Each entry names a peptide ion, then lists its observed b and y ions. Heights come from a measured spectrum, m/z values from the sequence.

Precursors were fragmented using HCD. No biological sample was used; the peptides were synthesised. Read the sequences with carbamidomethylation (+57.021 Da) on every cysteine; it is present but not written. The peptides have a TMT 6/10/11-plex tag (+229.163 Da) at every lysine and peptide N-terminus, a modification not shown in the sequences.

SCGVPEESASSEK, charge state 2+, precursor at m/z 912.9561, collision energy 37
317.202	16 = b1
376.276	32 = y1
477.233	15 = b2
505.318	11 = y2
534.254	65 = b3
592.350	16 = y3
596.798	3 = y9²⁺
633.323	85 = b4
679.382	19 = y4
730.376	2 = b5
750.419	11 = y5
837.452	21 = y6
859.418	11 = b6
966.494	14 = y7
988.461	11 = b7
1075.493	7 = b8
1095.537	5 = y8
1146.530	5 = b9
1192.589	100 = y9
1233.562	4 = b10
1291.658	3 = y10
1320.594	2 = b11
1348.679	6 = y11
1449.636	5 = b12
1508.710	5 = y12

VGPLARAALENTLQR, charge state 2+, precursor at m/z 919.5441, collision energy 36
175.119	100 = y1
303.178	13 = y2
329.239	54 = b1
386.260	22 = b2
416.262	9 = y3
483.313	7 = b3
517.309	8 = y4
539.850	4 = b9²⁺
596.397	16 = b4
604.372	9 = b10²⁺
631.352	42 = y5
661.393	20 = b11²⁺
667.434	10 = b5
711.917	30 = b12²⁺
726.918	10 = y13²⁺
755.428	13 = y14²⁺
768.459	21 = b13²⁺
832.488	49 = b14²⁺
873.479	6 = y7
944.516	11 = y8
1015.553	18 = y9
1078.693	3 = b9
1207.736	13 = b10

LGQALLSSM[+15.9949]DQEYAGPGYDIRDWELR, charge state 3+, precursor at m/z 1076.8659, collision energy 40
175.119	68 = y1
288.203	100 = y2
343.254	32 = b1
400.276	20 = b2
417.246	5 = y3
437.730	3 = y6²⁺
494.272	63 = y7²⁺
528.334	51 = b3
599.371	82 = b4
603.325	85 = y4
710.354	10 = y11²⁺
712.456	82 = b5
718.352	23 = y5
738.865	7 = y12²⁺
774.384	5 = y13²⁺
825.540	57 = b6
855.915	9 = y14²⁺
912.572	27 = b7
984.466	18 = y16²⁺
987.537	24 = y7
999.604	10 = b8
1102.564	2 = y8
1419.702	2 = y11

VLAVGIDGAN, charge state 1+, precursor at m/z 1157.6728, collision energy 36
133.061	2 = y1
329.239	56 = b1
442.323	65 = b2
513.360	100 = b3
612.428	35 = b4
669.450	39 = b5
782.534	7 = b6
897.561	18 = b7
954.582	8 = b8
1025.619	3 = b9

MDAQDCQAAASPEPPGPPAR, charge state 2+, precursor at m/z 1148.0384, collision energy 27
175.119	5 = y1
343.209	1 = y3
361.211	10 = b1
440.262	7 = y4
476.238	34 = b2
497.283	2 = y5
547.275	6 = b3
594.336	4 = y6
675.333	11 = b4
691.389	100 = y7
790.360	43 = b5
820.431	1 = y8
917.484	24 = y9
950.391	5 = b6
1004.516	18 = y10
1075.553	11 = y11
1078.449	9 = b7
1146.590	11 = y12
1217.627	6 = y13
1220.524	10 = b9
1291.561	13 = b10
1345.686	2 = y14
1378.593	12 = b11
1505.717	12 = y15
1604.688	17 = b13
1620.744	2 = y16
1819.839	2 = y18

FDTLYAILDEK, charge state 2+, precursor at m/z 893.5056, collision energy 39
376.276	50 = y1
377.239	26 = b1
492.266	96 = b2
505.318	100 = y2
593.313	57 = b3
620.345	31 = y3
705.390	2 = y10²⁺
706.397	58 = b4
733.429	38 = y4
846.513	22 = y5
869.461	54 = b5
917.551	27 = y6
940.498	59 = b6
1053.582	26 = b7
1080.614	21 = y7
1166.666	8 = b8
1193.698	7 = y8
1281.693	19 = b9
1294.746	11 = y9
1409.773	7 = y10
1410.735	6 = b10

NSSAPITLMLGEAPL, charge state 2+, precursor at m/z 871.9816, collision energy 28
229.155	100 = y2
300.192	15 = y3
486.256	1 = y5
518.277	2 = b3
589.314	16 = b4
599.340	2 = y6
799.451	11 = b6
900.499	12 = b7
1013.583	20 = b8
1144.623	20 = b9
1257.707	9 = b10
1314.729	3 = b11
1443.771	16 = b12
1514.809	30 = b13

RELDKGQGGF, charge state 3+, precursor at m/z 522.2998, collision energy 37
166.086	75 = y1
193.639	8 = b1²⁺
223.108	31 = y2
258.161	14 = b2²⁺
280.129	8 = y3
314.703	6 = b3²⁺
372.216	100 = b4²⁺
386.271	6 = b1
465.209	6 = y5
515.314	3 = b2
550.845	8 = b5²⁺
579.356	36 = b6²⁺
628.398	6 = b3
643.385	25 = b7²⁺
671.896	19 = b8²⁺
700.407	22 = b9²⁺
743.425	47 = b4
822.467	56 = y6
937.494	6 = y7
1050.578	8 = y8
1179.621	6 = y9

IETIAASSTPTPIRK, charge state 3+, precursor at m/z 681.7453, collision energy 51
266.692	1 = y2²⁺
343.254	54 = b1
371.760	3 = y4²⁺
376.276	62 = y1
470.811	2 = y6²⁺
472.297	85 = b2
521.335	1 = y7²⁺
532.377	3 = y2
573.345	100 = b3
686.429	45 = b4
742.514	6 = y4
757.466	35 = b5
828.503	10 = b6
915.535	3 = b7
940.614	5 = y6
1002.567	1 = b8
1128.694	1 = y8
1215.726	2 = y9
1357.800	2 = y11

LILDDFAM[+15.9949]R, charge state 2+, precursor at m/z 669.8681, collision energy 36
175.119	45 = y1
343.254	77 = b1
393.191	2 = y3
456.338	46 = b2
540.260	19 = y4
569.422	18 = b3
655.287	9 = y5
684.449	52 = b4
770.314	2 = y6
799.476	100 = b5
883.398	3 = y7
946.545	22 = b6
996.482	3 = y8
1017.582	19 = b7
1164.617	1 = b8

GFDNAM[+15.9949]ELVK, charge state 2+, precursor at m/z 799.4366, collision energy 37
287.192	20 = b1
376.276	80 = y1
434.260	14 = b2
475.344	33 = y2
549.287	100 = b3
588.428	28 = y3
663.330	38 = b4
717.471	19 = y4
734.367	34 = b5
881.402	2 = b6
1010.445	8 = b7
1049.586	2 = y7
1123.529	5 = b8
1222.598	3 = b9